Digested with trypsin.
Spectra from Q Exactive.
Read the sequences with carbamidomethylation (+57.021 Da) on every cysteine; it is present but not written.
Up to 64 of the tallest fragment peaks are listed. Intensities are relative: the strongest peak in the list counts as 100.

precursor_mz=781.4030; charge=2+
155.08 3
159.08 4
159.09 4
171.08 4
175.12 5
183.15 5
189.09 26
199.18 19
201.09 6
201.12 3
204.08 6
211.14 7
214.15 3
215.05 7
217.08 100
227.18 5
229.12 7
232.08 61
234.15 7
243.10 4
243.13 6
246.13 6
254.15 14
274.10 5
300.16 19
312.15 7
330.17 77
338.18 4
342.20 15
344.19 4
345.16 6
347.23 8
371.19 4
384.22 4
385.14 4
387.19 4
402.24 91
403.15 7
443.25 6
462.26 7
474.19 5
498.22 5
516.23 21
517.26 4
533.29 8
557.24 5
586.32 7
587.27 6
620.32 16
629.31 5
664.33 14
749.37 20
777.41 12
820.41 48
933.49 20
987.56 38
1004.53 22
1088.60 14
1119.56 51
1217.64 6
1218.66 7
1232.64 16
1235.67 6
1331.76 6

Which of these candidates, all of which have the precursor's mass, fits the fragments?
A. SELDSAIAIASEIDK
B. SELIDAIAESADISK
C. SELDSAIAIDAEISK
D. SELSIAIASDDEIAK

B fits best. The number of matched b and y ions is 3 for A, 15 for B, 5 for C and 3 for D.

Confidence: 99%
Explained peaks:
234.15	y2+ +SK
347.23	y3+ +I
462.26	y4+ +D
533.29	y5+ +A
620.32	y6+ +S
749.37	y7+ +E
820.41	y8+ +A
933.49	y9+ +I
1004.53	y10+ +A
1119.56	y11+ +D
1232.64	y12+ +I
217.08	b2+ +SE
330.17	b3+ +L
443.25	b4+ +I
629.31	b6+ +DA
312.15	b3-H2O+
189.09	a2+
159.08	int(SA)
199.18	int(LI-CO)
201.09	int(AE)
201.12	int(IS)
227.18	int(LI)
229.12	int(ID)
243.13	int(EL)
274.10	int(SAD)
300.16	int(IDA)
342.20	int(LID)
371.19	int(DAIA)
387.19	int(SADI)
403.15	int(ESAD)